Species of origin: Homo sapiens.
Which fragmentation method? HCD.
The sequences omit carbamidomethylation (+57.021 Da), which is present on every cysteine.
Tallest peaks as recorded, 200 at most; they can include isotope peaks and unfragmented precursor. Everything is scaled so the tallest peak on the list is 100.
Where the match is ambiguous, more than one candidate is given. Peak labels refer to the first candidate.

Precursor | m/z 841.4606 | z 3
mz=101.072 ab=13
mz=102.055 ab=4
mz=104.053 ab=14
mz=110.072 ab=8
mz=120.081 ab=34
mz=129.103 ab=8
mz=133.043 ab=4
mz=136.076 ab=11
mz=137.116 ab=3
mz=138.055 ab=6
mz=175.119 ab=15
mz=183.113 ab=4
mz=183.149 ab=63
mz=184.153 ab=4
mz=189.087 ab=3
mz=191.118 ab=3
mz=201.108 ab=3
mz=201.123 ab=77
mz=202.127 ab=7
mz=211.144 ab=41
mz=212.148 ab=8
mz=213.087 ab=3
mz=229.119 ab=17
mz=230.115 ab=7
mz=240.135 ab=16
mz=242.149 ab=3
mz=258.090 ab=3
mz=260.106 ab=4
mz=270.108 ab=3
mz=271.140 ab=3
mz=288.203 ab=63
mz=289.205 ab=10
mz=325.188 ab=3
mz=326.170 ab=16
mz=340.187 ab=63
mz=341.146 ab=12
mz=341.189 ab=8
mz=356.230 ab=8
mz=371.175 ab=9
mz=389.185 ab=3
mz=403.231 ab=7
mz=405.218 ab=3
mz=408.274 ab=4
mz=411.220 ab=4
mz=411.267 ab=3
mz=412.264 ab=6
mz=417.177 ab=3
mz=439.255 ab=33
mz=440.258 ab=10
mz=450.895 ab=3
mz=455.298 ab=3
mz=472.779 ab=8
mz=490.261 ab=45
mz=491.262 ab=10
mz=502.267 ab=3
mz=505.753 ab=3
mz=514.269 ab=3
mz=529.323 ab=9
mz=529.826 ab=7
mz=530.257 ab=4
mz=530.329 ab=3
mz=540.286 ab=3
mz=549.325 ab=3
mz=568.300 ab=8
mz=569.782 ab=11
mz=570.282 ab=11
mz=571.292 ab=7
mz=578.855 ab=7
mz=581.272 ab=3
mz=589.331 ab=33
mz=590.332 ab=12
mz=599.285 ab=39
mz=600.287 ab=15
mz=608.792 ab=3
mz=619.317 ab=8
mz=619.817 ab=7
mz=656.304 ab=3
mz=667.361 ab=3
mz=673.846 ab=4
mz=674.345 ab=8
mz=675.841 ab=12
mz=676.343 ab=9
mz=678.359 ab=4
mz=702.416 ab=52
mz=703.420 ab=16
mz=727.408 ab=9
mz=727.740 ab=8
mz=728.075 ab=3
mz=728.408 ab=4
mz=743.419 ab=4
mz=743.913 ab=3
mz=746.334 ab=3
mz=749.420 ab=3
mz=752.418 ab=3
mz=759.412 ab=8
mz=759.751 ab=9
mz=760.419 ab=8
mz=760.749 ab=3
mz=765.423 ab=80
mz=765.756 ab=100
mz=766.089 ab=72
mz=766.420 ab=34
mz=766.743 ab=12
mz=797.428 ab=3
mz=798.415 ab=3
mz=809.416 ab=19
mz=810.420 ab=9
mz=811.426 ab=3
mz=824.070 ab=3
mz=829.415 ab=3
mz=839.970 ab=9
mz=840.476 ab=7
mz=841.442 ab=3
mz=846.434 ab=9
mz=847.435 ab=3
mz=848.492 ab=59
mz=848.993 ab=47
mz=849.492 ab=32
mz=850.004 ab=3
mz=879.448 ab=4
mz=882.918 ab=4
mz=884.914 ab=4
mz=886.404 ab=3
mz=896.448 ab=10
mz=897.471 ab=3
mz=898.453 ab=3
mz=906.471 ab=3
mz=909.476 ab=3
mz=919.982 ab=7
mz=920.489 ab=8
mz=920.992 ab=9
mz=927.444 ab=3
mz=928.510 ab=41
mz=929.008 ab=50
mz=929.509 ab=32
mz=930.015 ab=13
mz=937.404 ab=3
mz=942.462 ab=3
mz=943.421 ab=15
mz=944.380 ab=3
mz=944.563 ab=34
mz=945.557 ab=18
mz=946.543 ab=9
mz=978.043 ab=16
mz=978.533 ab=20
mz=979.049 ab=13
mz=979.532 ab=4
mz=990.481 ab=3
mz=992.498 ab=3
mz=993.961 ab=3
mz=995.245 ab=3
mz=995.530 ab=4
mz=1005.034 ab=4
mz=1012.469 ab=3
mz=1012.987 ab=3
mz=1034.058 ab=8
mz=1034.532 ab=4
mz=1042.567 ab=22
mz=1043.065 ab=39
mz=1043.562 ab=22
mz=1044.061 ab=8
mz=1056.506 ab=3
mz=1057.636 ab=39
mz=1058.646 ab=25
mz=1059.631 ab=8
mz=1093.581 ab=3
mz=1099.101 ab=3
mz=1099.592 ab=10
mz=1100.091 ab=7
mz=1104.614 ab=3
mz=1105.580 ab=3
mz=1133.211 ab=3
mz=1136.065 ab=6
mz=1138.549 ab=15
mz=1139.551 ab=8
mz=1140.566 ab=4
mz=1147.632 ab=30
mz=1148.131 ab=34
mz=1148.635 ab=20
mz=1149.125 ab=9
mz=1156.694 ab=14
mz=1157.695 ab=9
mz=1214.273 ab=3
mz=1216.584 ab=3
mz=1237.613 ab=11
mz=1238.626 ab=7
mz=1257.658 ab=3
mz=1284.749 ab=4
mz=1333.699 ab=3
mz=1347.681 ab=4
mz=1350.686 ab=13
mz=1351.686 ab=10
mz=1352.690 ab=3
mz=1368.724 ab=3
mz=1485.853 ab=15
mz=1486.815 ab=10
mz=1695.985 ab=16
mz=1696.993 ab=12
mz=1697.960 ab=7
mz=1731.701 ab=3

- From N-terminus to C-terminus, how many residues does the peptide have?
  The peptide has 22 residues.

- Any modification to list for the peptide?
  None to report.

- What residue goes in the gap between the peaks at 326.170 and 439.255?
  The spacing of 113.085 matches leucine or isoleucine (L/I), whose residue mass is 113.084.

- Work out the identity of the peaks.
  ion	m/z
immonium Q	101.072
immonium E	102.055
immonium C(cam)	133.043
a2	201.123
a2 iso1	202.127
b2	229.119
b3	326.170
int(PIE)	340.187
int(PIE) iso1	341.189
int(CPI)	371.175
b4	439.255
b4 iso1	440.258
y8 2+	472.779
y9 2+	529.323
y9 2+ iso1	529.826
y9 2+ iso2	530.329
b5	568.300
y10 2+	578.855
int(PIEVC)	599.285
int(PIEVC) iso1	600.287
b6	667.361
y13 2+	743.419
y20 3+	765.423
y20 3+ iso1	765.756
y20 3+ iso2	766.089
y20 3+ iso3	766.420
y15 2+	848.492
y15 2+ iso1	848.993
y15 2+ iso2	849.492
y16-NH3 2+	919.982
y16-NH3 2+ iso1	920.489
y16-NH3 2+ iso2	920.992
y16 2+	928.510
y16 2+ iso1	929.008
y16 2+ iso2	929.509
y16 2+ iso3	930.015
y8	944.563
y17 2+	978.043
y18-NH3 2+	1034.058
y18 2+	1042.567
y18 2+ iso1	1043.065
y18 2+ iso2	1043.562
y18 2+ iso3	1044.061
y9	1057.636
y9 iso1	1058.646
y19 2+	1099.101
y20 2+	1147.632
y20 2+ iso1	1148.131
y20 2+ iso2	1148.635
y10	1156.694
y10 iso1	1157.695
y11	1284.749
y13	1485.853
y15	1695.985
y15 iso1	1696.993

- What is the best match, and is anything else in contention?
  1. DIPIEVCPISNQVLKLVSDLRN (prob. 99%)